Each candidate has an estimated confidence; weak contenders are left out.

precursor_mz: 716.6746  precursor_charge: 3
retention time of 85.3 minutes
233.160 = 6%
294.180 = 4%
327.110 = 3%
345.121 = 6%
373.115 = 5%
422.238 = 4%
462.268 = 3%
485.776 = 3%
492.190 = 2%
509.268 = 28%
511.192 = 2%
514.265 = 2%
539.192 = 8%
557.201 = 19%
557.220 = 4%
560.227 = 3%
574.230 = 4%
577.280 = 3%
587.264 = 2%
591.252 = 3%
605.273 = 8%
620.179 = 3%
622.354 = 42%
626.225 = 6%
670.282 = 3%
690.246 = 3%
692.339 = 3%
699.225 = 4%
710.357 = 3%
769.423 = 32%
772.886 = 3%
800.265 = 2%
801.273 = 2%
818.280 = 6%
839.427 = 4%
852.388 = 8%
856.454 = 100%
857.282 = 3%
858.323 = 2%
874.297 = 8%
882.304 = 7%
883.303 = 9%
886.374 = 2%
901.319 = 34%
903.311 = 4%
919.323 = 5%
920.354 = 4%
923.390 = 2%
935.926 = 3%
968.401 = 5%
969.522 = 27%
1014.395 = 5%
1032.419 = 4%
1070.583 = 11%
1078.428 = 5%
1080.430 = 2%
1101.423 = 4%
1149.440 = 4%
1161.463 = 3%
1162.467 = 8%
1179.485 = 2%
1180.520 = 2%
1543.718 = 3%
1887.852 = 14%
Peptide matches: {"FLPSC(+57.02)PDC(+57.02)TTISFISQFK": "very strong"}
Modifications: carbamidomethylation on C5 and carbamidomethylation on C8
Chemical formula: C97H146N22O29S2
Theoretical neutral mass: 2147.0067 Da
Precursor error: -2.2 ppm
Bonds covered: 11 of 17
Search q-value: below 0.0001
Order not fixed by the main ion series: F1-L2, P3-S4, P6-T9, F17-K18
What each peak is: y2 294.180 | PSC(+57.02)-H2O internal 327.110 | PSC(+57.02) internal 345.121 | C(+57.02)PD internal 373.115 | y3 422.238 | y4 509.268 | PSC(+57.02)PD internal 557.201 | a5 577.280 | b5-H2O 587.264 | b5 605.273 | y5 622.354 | y6 769.423 | y7-NH3 839.427 | y14^2+ 852.388 | y7 856.454 | y16-NH3^2+ 935.926 | y9 1070.583 | b9 1078.428 | b10-H2O 1161.463 | b10 1179.485 | y16 1887.852

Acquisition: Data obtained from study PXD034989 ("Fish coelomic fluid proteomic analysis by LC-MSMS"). Digest: trypsin. Measured on timsTOF Pro.